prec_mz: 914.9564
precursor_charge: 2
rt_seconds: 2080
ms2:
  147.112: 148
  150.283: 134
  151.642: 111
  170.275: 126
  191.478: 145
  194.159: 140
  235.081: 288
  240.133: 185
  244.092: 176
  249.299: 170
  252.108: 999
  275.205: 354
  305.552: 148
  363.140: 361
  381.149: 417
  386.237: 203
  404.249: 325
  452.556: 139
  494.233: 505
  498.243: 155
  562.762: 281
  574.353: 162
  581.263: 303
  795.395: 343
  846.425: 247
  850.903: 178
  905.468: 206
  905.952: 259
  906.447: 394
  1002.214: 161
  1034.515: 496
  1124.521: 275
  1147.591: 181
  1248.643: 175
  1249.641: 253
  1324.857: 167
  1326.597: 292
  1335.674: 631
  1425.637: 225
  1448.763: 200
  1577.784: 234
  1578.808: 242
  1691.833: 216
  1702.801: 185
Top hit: HNELSTLEAEMAVEKK
Reliability: 0.99
Modified residues: none
Molecular formula: C77H129N21O28S
Monoisotopic mass: 1827.9037 Da
Precursor error: -3.0 ppm
Taxon: Mycolicibacterium smegmatis
Stretches of unproven order: none
Annotation: 147.112 (y_1), 275.205 (y_2), 404.249 (y_3), 574.353 (y_5), 905.468 (y_8), 1034.515 (y_9), 1147.591 (y_10), 1248.643 (y_11), 1335.674 (y_12), 1448.763 (y_13), 1577.784 (y_14), 1691.833 (y_15), 846.425 (y_15²⁺), 252.108 (b_2), 381.149 (b_3), 494.233 (b_4), 581.263 (b_5), 795.395 (b_7), 498.243 (b_9²⁺), 1124.521 (b_10), 562.762 (b_10²⁺), 1326.597 (b_12), 386.237 (y_3-H2O), 235.081 (b_2-NH3), 363.140 (b_3-H2O), 905.952 (p-H2O²⁺), 906.447 (p-NH3²⁺), 244.092 (int. NE), 1249.641 (y_11+i)

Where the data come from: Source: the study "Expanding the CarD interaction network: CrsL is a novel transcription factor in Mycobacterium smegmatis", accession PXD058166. Species sampled: Mycolicibacterium smegmatis. Recorded for this sample: material: cells; genotype: CarD-FLAG; treatment: anhydrotetracycline induction; dose: 1 ng/mL anhydrotetracycline; time: stationary phase (24 h); medium: Middlebrook 7H9 with 0.2% glycerol and 0.05% Tween 80; extract: anti-FLAG immunoprecipitation eluate. Proteins were proteolysed with trypsin. Precursors were fragmented using HCD; instrument: Orbitrap Fusion Lumos.